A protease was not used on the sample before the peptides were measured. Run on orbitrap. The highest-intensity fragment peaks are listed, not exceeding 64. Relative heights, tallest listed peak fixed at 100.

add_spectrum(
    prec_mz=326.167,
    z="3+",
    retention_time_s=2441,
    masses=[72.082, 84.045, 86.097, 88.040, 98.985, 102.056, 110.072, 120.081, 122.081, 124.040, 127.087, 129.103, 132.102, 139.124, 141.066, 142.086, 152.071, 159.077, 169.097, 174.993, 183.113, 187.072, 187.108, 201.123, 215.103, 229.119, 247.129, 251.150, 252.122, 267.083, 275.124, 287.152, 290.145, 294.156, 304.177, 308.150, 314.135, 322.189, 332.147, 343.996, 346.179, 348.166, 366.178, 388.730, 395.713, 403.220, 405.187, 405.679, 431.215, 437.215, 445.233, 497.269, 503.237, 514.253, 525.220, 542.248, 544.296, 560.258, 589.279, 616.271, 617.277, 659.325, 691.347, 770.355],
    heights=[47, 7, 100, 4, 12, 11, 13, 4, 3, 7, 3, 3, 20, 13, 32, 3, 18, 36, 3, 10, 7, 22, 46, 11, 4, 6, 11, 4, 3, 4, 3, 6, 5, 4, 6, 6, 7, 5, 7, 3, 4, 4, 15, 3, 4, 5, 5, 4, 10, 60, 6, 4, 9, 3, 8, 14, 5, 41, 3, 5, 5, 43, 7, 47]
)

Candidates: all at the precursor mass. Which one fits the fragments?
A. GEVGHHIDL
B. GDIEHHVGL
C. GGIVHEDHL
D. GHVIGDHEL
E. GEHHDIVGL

Option A: GEVGHHIDL.

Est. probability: 99%
Interpreted peaks: 72.082 = immonium V, 84.045 = immonium E-H2O, 86.097 = immonium L/I, 88.040 = immonium D, 102.056 = immonium E, 110.072 = immonium H, 132.102 = y1+, 159.077 = a2+, 187.072 = b2+, 229.119 = y2-H2O+, 247.129 = y2+, 294.156 = internal VGH, 332.147 = internal GHH, 346.179 = y6++, 366.178 = internal HID, 395.713 = y7++, 431.215 = internal VGHH, 497.269 = y4+, 503.237 = internal HHID, 589.279 = a6+, 617.277 = b6+, 691.347 = y6+